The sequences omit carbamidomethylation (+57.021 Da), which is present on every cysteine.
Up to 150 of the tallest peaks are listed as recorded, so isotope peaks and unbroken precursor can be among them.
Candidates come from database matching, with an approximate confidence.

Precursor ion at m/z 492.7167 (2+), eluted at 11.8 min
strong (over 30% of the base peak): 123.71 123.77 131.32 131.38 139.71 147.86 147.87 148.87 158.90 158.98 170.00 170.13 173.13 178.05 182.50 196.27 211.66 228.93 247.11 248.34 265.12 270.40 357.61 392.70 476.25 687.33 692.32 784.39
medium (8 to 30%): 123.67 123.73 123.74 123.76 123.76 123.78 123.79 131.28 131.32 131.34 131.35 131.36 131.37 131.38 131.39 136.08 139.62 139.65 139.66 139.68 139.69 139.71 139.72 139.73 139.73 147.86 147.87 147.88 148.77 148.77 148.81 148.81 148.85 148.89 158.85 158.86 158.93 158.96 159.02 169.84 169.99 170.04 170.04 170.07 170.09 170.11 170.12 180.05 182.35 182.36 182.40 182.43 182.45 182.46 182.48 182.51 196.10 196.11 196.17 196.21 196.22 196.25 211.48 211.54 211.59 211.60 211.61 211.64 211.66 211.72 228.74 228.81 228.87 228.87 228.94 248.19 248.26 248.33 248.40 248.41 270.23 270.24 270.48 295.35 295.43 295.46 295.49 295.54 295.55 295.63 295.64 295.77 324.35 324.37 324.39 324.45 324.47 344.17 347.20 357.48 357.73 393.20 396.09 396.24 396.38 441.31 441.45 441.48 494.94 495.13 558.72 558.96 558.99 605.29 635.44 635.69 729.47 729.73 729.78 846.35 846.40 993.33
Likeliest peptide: EYSEETAR 90%
Modified residues: none
Molecular formula: C40H61N11O18
Calculated mass: 983.4196 Da
Explained intensity: 7%
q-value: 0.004
Protein: ATP-dependent zinc metalloprotease FtsH (ftsH, Q1PZ31)
Precursor neutral mass: 983.419 Da
Order not fixed by the main ion series: E1-Y2, T6-R8
Assigned peaks: 347.20 = y3 | 476.25 = y4 | 605.29 = y5 | 692.32 = y6 | 265.12 = a2 | 136.08 = immonium Y

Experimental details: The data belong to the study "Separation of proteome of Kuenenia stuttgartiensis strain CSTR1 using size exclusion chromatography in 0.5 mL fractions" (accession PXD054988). The sample originates from Candidatus Kuenenia stuttgartensis. Conditions of this sample: run type: fraction series; strain: CSTR1; material: cell extract; extract: size exclusion fraction F17 (0.5 mL); fraction: F17. The sample was digested using trypsin. Measured on Orbitrap Fusion (HCD).